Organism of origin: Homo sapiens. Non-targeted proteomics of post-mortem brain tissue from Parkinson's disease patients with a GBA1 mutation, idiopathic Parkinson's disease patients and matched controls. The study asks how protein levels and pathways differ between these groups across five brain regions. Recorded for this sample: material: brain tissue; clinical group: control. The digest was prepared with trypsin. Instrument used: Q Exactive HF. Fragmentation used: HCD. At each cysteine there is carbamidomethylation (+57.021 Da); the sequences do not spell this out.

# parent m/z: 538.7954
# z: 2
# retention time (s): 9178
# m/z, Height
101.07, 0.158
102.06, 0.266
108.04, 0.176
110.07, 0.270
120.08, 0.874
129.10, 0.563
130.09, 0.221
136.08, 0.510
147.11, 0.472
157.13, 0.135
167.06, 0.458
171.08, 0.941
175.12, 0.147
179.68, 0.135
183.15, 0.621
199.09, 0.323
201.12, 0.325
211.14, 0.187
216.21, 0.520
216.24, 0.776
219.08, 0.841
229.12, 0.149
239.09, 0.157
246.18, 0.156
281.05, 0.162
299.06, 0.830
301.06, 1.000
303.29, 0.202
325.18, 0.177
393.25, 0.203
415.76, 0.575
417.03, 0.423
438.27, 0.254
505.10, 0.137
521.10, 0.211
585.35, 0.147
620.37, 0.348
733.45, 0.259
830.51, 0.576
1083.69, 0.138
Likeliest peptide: DMPLNIFVK - 99%
Modifications: none | Molecular formula: C50H81N11O13S | Bonds covered: 6 of 8 | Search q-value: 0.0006 | Protein: Protein furry homolog (FRY, Q5TBA9) | Species: Homo sapiens | Observed mass: 1075.576 Da | Residues whose order the peaks leave open: D1-M2, N5-I6
Marked peaks: 147.11: y(1) | 246.18: y(2) | 393.25: y(3) | 620.37: y(5) | 733.45: y(6) | 830.51: y(7) | 415.76: y(7)++ | 129.10: y(1)-H2O | 130.09: y(1)-NH3 | 219.08: a(2) | 325.18: int. PLN | 438.27: int. PLNI | 120.08: imm F